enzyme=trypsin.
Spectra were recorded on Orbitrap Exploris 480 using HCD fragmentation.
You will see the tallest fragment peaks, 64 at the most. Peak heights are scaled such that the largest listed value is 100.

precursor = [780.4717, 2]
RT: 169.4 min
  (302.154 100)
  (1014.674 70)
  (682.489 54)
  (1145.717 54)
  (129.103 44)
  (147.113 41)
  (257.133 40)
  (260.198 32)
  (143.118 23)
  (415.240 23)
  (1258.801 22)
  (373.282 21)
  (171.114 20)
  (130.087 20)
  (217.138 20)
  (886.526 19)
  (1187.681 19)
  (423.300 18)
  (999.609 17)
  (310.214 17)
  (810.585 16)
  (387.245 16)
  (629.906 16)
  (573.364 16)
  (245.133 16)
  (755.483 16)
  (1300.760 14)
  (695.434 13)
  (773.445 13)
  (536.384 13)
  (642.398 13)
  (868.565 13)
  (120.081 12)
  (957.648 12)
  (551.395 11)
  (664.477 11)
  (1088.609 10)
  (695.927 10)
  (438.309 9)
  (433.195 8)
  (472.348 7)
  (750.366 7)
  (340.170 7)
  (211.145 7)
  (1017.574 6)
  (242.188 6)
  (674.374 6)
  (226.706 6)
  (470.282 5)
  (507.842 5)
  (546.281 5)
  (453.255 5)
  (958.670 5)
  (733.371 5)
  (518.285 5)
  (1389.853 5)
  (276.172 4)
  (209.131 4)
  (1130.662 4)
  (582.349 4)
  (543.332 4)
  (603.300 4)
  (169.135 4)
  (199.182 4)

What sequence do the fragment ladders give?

Neutral mass 1558.929 Da (precursor m/z 780.4717, 2+).

Reading the y ions from the C-terminus, with water plus a proton (19.018) as the start:
y1 147.113: +128.095 = K
y2 260.198: +113.085 = L/I
y3 373.282: +113.084 = L/I
y4 472.348: +99.066 = V
y6 682.489: +210.141 = perhaps L/I + P (order unknown)
y7 810.585: +128.096 = K
y8 957.648: +147.063 = F
y9 1014.674: +57.026 = G
y10 1145.717: +131.043 = M
y11 1258.801: +113.084 = L/I
y12 1389.853: +131.052 = M
Mass difference, last y ion to MH+: 170.08 = residues left unassigned

b ladder from the N-terminus, baseline proton = 1.007:
b2 171.114: +170.107 = perhaps A + V, or G + L/I (order unknown)
b3 302.154: +131.040 = M
b4 415.240: +113.086 = L/I
b5 546.281: +131.041 = M
b6 603.300: +57.019 = G
b7 750.366: +147.066 = F
b ion 1088.609: +338.243 = residues left unassigned
b ion 1187.681: +99.072 = V
b ion 1300.760: +113.079 = L/I
The gap from the last b ion to the whole peptide (MH+, less water) is 241.17, which corresponds to perhaps K + L/I (order unknown)

Partial sequence: [170.107]MLMGFK[210.141]VLLK. Leu and Ile weigh the same, so both are written L.

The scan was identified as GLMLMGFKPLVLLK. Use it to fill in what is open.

170.107: GL, 170.106 by calculation
210.141: PL, 210.137 by calculation
Its calculated mass is 1558.934 Da, and the precursor gives 1558.929.

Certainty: 99%
Peak annotations:
302.154 b3
1014.674 y9
682.489 y6
1145.717 y10
129.103 y1-H2O
147.113 y1
260.198 y2
143.118 a2
415.240 b4
1258.801 y11
373.282 y3
171.114 b2
130.087 y1-NH3
217.138 internal LM-CO
1187.681 b11
423.300 internal PLVL
310.214 internal PLV
810.585 y7
387.245 a4
629.906 y11++
573.364 y10++
245.133 internal LM
1300.760 b12
536.384 internal PLVLL
120.081 Imm-F
957.648 y8
1088.609 b10
438.309 internal KPLV
433.195 internal MLMG
472.348 y4
750.366 b7
211.145 internal PL
242.188 y2-H2O
507.842 y9++
546.281 b5
518.285 a5
1389.853 y12
276.172 internal FK
603.300 b6